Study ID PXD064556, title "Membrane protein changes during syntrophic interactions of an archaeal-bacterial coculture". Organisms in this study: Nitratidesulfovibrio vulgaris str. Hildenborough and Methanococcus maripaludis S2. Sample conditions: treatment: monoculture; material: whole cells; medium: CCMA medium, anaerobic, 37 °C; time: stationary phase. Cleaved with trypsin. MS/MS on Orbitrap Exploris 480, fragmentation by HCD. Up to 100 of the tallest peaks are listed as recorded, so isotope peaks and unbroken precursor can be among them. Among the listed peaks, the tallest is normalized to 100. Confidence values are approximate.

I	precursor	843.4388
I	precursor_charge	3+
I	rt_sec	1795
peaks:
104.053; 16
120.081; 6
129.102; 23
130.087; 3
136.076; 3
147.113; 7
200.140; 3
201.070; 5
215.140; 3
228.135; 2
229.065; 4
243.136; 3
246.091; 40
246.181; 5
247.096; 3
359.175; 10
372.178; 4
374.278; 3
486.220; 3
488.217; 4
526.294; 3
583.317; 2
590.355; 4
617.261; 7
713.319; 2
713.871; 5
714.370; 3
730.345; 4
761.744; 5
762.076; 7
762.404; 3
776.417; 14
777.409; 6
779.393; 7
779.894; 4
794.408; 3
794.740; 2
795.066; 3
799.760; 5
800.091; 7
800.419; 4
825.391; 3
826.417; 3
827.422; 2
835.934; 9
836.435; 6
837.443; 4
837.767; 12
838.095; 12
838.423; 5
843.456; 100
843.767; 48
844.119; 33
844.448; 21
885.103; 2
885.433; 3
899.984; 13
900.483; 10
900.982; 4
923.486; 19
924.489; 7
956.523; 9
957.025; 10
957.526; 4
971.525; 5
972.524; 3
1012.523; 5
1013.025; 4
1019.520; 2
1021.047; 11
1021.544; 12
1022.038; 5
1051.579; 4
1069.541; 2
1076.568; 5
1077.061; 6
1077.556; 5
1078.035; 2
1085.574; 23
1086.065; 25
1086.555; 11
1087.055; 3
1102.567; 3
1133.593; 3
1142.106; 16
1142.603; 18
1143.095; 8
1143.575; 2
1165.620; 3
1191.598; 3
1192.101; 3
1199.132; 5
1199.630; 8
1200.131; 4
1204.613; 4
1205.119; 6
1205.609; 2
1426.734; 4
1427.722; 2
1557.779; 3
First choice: MNIEEIKIMGGFNKFGESEKVK, 99%
Modified residues: none
Elemental formula: C112H182N28O34S2
Calculated monoisotopic mass: 2527.2815 Da
Precursor mass error: +5.2 ppm
Intensity explained: 63%
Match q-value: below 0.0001
From protein: ABC transporter ATPase subunit (MMP0272, Q6M0J8)
Position in protein: 1-22
Protein's organism: Methanococcus maripaludis
Order taken from the database: G10-F12, G16-E17, S18-E19
Peaks accounted for:
  147.113 y1
  246.181 y2
  374.278 y3
  590.355 y5
  776.417 y7
  923.486 y8
  1051.579 y9
  526.294 y9²⁺
  1165.620 y10
  583.317 y10²⁺
  1426.734 y13
  713.871 y13²⁺
  1557.779 y14
  779.393 y14²⁺
  835.934 y15²⁺
  899.984 y16²⁺
  956.523 y17²⁺
  1021.047 y18²⁺
  1085.574 y19²⁺
  1142.106 y20²⁺
  761.744 y20³⁺
  1199.132 y21²⁺
  799.760 y21³⁺
  246.091 b2
  359.175 b3
  488.217 b4
  617.261 b5
  730.345 b6
  971.525 b8
  1102.567 b9
  1191.598 b21²⁺
  129.102 y1-H2O
  130.087 y1-NH3
  1012.523 y18-NH3²⁺
  1076.568 y19-H2O²⁺
  1133.593 y20-NH3²⁺
  229.065 b2-NH3
  713.319 b6-NH3
  794.408 b14-H2O²⁺
  837.767 p-NH3³⁺
  200.140 int NI-CO
  215.140 int IE-CO
  228.135 int NI
  243.136 int IE
  372.178 int IEE
  486.220 int NIEE
  104.053 Imm-M
  120.081 Imm-F
  247.096 b2 iso1
  714.370 y13²⁺ iso1
  762.076 y20³⁺ iso1
  762.404 y20³⁺ iso2
  779.894 y14²⁺ iso1
  800.091 y21³⁺ iso1
  800.419 y21³⁺ iso2
  836.435 y15²⁺ iso1
  838.095 p-NH3³⁺ iso1
  838.423 p-NH3³⁺ iso2
  900.483 y16²⁺ iso1
  900.982 y16²⁺ iso2
  924.489 y8 iso1
  957.025 y17²⁺ iso1
  957.526 y17²⁺ iso2
  972.524 b8 iso1
  1013.025 y18-NH3²⁺ iso1
  1021.544 y18²⁺ iso1
  1022.038 y18²⁺ iso2
  1077.061 y19-H2O²⁺ iso1
  1077.556 y19-H2O²⁺ iso2
  1142.603 y20²⁺ iso1
  1143.095 y20²⁺ iso2
  1192.101 b21²⁺ iso1
  1199.630 y21²⁺ iso1
  1200.131 y21²⁺ iso2